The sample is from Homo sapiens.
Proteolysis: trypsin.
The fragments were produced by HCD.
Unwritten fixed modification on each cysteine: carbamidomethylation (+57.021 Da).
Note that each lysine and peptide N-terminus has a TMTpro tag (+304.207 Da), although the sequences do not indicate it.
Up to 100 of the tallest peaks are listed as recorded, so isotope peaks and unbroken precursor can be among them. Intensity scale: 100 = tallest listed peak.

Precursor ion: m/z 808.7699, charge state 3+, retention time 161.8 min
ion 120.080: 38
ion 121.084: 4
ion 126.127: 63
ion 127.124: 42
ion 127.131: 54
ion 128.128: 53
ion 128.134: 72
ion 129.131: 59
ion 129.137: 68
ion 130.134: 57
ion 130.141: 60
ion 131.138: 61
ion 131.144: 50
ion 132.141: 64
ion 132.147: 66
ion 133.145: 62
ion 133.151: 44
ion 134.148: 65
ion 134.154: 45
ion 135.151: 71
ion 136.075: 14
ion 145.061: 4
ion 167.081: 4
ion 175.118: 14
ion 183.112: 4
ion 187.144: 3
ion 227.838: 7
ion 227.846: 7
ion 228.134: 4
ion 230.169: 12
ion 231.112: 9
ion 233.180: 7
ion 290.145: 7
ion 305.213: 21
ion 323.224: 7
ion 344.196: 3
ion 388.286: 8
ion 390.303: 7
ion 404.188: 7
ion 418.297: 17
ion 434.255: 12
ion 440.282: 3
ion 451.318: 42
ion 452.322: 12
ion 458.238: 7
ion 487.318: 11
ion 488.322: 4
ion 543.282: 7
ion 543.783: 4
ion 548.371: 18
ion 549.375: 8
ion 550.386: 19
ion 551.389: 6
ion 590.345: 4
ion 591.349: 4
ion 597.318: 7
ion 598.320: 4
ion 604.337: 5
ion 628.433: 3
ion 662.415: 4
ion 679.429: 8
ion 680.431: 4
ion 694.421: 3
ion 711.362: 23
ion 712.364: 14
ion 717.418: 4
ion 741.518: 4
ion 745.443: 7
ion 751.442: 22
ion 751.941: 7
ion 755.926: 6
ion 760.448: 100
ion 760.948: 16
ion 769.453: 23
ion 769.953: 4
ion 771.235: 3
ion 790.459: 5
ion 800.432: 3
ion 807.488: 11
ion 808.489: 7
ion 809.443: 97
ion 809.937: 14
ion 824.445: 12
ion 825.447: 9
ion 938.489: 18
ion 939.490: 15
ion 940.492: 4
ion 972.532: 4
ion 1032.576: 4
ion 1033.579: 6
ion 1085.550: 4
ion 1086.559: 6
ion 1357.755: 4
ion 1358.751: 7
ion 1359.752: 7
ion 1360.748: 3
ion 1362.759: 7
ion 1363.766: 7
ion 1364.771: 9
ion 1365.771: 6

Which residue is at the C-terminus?
The residue is lysine (K).

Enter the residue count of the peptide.
It has 16 residues.

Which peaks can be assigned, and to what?
451.318 -> y1 +K | 550.386 -> y2 +V | 679.429 -> y3 +E | 434.255 -> b1 +E | 597.318 -> b2 +Y | 711.362 -> b3 +N | 824.445 -> b4 +L | 938.489 -> b5 +N | 1085.550 -> b6 +F | 790.459 -> y4-NH3 | 120.080 -> immonium F | 136.075 -> immonium Y | 305.213 -> tag ion | 126.127 -> reporter | 127.124 -> reporter | 127.131 -> reporter | 128.128 -> reporter | 128.134 -> reporter | 129.131 -> reporter | 129.137 -> reporter | 130.134 -> reporter | 130.141 -> reporter | 131.138 -> reporter | 131.144 -> reporter | 132.141 -> reporter | 132.147 -> reporter | 133.145 -> reporter | 133.151 -> reporter | 134.148 -> reporter | 134.154 -> reporter | 135.151 -> reporter | 121.084 -> immonium F M+1 | 452.322 -> y1 M+1 | 551.389 -> y2 M+1 | 598.320 -> b2 M+1 | 680.431 -> y3 M+1 | 712.364 -> b3 M+1 | 825.447 -> b4 M+1 | 939.490 -> b5 M+1 | 940.492 -> b5 M+2

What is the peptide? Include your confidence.
#1 EYNLNFSGSSTIQEVK: confident

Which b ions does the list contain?
b1, b2, b3, b4, b5 and b6.

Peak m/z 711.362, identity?
For m/z 711.362, the assignment is b3: the first 3 residues (EYN), charge 1+.

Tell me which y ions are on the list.
y1, y2 and y3.